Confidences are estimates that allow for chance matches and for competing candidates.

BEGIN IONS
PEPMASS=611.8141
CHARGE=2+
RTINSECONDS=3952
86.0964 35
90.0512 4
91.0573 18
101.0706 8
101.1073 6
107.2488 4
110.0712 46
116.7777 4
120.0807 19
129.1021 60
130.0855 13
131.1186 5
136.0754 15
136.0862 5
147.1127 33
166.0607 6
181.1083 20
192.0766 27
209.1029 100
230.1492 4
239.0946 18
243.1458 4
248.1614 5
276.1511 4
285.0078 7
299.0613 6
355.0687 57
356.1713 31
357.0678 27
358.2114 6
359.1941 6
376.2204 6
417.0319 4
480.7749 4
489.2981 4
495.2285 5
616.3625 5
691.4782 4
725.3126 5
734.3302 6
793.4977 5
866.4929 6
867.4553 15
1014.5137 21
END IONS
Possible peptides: {"AHFASGYLQTK": "firm"}
Modified residues: none | Molecular formula: C56H83N15O16 | Calculated mass: 1221.6142 Da | Intensity explained: 66% | Species: Helicobacter pylori | Order not fixed by the main ion series: A1-H2, A4-Y7
Ion assignments: 147.1127 y1 | 248.1614 y2 | 376.2204 y3 | 489.2981 y4 | 867.4553 y8 | 1014.5137 y9 | 209.1029 b2 | 356.1713 b3 | 734.3302 b7 | 129.1021 y1-H2O | 130.0855 y1-NH3 | 230.1492 y2-H2O | 358.2114 y3-H2O | 359.1941 y3-NH3 | 181.1083 a2 | 86.0964 Imm-L/I | 101.0706 Imm-Q | 101.1073 Imm-K | 110.0712 Imm-H | 120.0807 Imm-F | 136.0754 Imm-Y

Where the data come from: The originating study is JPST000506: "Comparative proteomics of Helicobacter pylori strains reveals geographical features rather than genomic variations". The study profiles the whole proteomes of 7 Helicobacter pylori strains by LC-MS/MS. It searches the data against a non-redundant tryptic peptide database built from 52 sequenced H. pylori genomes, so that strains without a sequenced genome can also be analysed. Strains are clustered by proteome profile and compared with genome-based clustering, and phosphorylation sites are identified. Sample conditions: organism: Helicobacter pylori. The protease here was trypsin.